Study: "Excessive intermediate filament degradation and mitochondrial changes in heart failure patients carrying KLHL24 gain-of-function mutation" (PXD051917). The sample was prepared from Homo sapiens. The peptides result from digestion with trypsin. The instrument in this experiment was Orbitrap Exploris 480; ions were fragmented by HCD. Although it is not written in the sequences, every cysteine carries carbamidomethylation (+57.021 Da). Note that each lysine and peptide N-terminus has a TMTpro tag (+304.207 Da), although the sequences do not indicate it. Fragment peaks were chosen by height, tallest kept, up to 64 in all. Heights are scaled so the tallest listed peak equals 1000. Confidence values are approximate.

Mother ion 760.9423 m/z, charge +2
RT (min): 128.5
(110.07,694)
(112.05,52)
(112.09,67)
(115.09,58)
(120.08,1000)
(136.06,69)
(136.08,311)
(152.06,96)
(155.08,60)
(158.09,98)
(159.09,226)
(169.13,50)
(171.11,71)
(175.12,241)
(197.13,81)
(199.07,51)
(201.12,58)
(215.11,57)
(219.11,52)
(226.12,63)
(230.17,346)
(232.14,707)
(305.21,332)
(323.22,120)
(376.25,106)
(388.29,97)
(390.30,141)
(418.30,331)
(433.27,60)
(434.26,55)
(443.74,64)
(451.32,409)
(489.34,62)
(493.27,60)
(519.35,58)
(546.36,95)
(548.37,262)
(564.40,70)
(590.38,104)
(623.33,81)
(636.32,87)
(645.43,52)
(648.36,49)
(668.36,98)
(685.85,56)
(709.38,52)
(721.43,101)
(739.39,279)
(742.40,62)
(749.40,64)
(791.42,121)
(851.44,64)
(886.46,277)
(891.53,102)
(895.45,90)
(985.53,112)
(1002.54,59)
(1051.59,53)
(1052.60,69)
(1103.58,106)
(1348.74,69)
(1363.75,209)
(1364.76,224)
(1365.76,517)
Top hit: ITAMLGVLADGR
P(correct): 99%
Modified residues: only the fixed ones
Chemical formula: C60[13C]7H118N16[15N]2O19S
Calculated mass: 1519.8717 Da
Precursor mass error: -1.1 ppm
Bond coverage: 7 of 11
Protein: Pogo transposable element with KRAB domain (POGK, Q9P215)
Stretches of unproven order: L5-G6, V7-D10
Fragment ions: 112.09 R-NH3 immonium, 158.09 y_1-NH3, 175.12 y_1, 215.11 y_2-NH3, 232.14 y_2, 305.21 cleaved tag, 390.30 a_1, 418.30 b_1, 519.35 b_2, 590.38 b_3, 721.43 b_4, 891.53 b_6, 1002.54 y_10, 1103.58 y_11
Apparently also in the isolation window: EYAAFVLGAAFSSNPK (3+, m/z 760.75): 451.32 y_1, 548.37 y_2, 668.36 b_3, 739.39 b_4, 886.46 b_5, 985.53 b_6